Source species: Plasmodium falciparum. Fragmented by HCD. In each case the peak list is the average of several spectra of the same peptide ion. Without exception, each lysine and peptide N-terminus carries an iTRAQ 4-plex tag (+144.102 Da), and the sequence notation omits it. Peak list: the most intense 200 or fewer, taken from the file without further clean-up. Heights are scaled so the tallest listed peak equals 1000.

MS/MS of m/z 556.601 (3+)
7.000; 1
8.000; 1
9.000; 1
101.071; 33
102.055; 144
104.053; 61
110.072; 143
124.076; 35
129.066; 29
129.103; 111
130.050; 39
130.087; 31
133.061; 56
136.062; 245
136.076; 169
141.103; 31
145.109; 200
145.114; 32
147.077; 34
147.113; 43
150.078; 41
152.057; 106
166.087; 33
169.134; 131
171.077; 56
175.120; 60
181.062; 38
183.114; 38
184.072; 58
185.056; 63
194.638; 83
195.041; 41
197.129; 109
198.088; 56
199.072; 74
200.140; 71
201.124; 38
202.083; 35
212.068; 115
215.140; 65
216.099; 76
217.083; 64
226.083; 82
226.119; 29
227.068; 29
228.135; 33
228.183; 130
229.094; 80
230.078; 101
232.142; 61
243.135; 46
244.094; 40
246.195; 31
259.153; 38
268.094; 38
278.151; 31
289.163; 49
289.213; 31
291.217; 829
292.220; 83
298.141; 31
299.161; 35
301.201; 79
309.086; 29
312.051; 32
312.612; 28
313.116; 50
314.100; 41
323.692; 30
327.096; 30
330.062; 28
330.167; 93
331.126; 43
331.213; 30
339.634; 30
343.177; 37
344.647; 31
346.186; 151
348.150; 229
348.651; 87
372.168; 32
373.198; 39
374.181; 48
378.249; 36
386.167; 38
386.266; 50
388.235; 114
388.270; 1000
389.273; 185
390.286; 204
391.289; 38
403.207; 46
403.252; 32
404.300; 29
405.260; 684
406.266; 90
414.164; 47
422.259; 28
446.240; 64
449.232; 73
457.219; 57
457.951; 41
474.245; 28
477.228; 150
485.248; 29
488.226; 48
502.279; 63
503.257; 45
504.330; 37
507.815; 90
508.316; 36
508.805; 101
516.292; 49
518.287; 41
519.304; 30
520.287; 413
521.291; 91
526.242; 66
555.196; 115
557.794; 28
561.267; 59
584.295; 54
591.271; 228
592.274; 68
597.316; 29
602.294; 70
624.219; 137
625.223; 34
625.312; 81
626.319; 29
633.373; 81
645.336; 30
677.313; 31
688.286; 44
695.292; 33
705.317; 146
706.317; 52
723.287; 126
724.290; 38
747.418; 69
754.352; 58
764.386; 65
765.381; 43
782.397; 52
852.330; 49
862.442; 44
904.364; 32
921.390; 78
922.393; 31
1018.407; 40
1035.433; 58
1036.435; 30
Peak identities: y1 +K = 291.217; y2 +N = 405.260; y3 +D = 520.287; y4 +I = 633.373; y5 +N = 747.418; y6 +D = 862.442; b1 +S = 232.142; b2 +N = 346.186; b3 +M = 477.228; b4 +N = 591.271; b5 +N = 705.317; b7 +TD = 921.390; b8 +N = 1035.433; y2-NH3 = 388.235; y3-H2O = 502.279; y3-NH3 = 503.257; b5-NH3 = 688.286; b7-NH3 = 904.364; b8-NH3 = 1018.407; a3 = 449.232; a5 = 677.313; internal NTD-H2O = 313.116; internal NTD = 331.126; Imm-M = 104.053; tag ion = 145.109; y1 M+1 = 292.220; y2 M+1 = 406.266; y3 M+1 = 521.291; b4 M+1 = 592.274; b5 M+1 = 706.317; b7 M+1 = 922.393; b8 M+1 = 1036.435
What it could be: {"SNMNNTDNIDNK": "99%"}
Formula: C60[13C]6H110N20[15N]2O26S
Stretches of unproven order: none